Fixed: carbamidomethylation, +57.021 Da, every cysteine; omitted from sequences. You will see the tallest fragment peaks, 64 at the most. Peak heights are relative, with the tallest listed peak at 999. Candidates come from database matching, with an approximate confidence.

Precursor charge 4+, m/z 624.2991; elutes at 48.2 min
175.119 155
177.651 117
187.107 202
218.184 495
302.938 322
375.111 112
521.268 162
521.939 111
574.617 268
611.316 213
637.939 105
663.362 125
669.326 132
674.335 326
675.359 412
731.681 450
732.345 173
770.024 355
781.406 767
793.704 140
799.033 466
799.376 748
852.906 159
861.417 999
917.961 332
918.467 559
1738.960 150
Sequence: VSDGDWICPDKKCGNVNFARR
Match probability: 99%
Modifications: only the fixed ones; Precursor error: +1.3 ppm; Explained intensity: 71%; Bonds covered: 11 of 20; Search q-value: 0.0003; Protein match: Zinc finger Ran-binding domain-containing protein 2 (ZRANB2, O95218); Taxon: Homo sapiens; Observed mass: 2493.167 Da; Residues the ladder does not order: G4-D5, P9-D10, K12-V16, N17-R20
Peak labels: 175.119 = y_1 | 663.362 = y_5 | 611.316 = y_10^2 | 675.359 = y_11^2 | 781.406 = y_13^2 | 521.268 = y_13^3 | 861.417 = y_14^2 | 574.617 = y_14^3 | 917.961 = y_15^2 | 674.335 = y_16^3 | 731.681 = y_18^3 | 770.024 = y_19^3 | 799.033 = y_20^3 | 187.107 = b_2 | 852.906 = y_14-17^2 | 375.111 = internal SDGD | 918.467 = y_15^2 13C

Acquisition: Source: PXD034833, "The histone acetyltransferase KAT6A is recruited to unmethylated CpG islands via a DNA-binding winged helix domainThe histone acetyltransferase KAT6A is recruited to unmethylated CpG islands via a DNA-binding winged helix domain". The sample was taken from Homo sapiens. Recorded for this sample: strain: HEK293; material: cells; extract: FLAG immunoprecipitation. The proteins underwent trypsin digestion. Instrument: Q Exactive HF, HCD.